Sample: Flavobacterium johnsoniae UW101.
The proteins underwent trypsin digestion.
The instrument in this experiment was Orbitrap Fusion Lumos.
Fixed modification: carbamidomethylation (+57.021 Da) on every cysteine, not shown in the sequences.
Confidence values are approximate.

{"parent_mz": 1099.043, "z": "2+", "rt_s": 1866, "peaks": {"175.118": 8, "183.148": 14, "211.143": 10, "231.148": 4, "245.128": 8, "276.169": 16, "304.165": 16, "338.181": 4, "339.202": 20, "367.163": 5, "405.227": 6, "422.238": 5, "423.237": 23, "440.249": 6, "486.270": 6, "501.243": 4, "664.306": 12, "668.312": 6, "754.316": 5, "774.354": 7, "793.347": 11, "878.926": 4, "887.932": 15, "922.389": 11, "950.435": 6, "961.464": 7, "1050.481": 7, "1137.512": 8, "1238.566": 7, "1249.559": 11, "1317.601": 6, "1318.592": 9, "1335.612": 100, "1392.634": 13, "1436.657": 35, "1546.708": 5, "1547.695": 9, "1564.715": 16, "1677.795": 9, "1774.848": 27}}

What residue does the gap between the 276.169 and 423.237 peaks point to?
The gap equals 147.068 and corresponds to phenylalanine (F), which has a residue mass of 147.068.

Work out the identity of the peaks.
175.118 (y1 +R), 338.181 (y2 +Y), 501.243 (y3 +Y), 664.306 (y4 +Y), 793.347 (y5 +E), 922.389 (y6 +E), 1050.481 (y7 +K), 1137.512 (y8 +S), 1238.566 (y9 +T), 1335.612 (y10 +P), 668.312 (y10^2), 1436.657 (y11 +T), 1564.715 (y12 +Q), 1677.795 (y13 +L), 1774.848 (y14 +P), 887.932 (y14^2), 961.464 (y15^2 +F), 276.169 (b2 +FK), 423.237 (b3 +F), 1317.601 (y10-18), 1318.592 (y10-17), 1546.708 (y12-18), 1547.695 (y12-17), 774.354 (y12-17^2), 878.926 (y14-18^2), 405.227 (b3-18), 183.148 (internal PL-28), 211.143 (internal PL), 245.128 (internal FP), 339.202 (internal PLQ), 440.249 (internal PLQT), 486.270 (internal FPLQ)

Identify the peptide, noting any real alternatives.
FKFPLQTPTSKEEYYYR - 0.99

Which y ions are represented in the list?
y1, y2, y3, y4, y5, y6, y7, y8, y9, y10, y11, y12, y13, y14 and y15.

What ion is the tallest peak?
That's y10 at m/z 1335.612, in other words the last 10 residues (PTSKEEYYYR), charge 1+.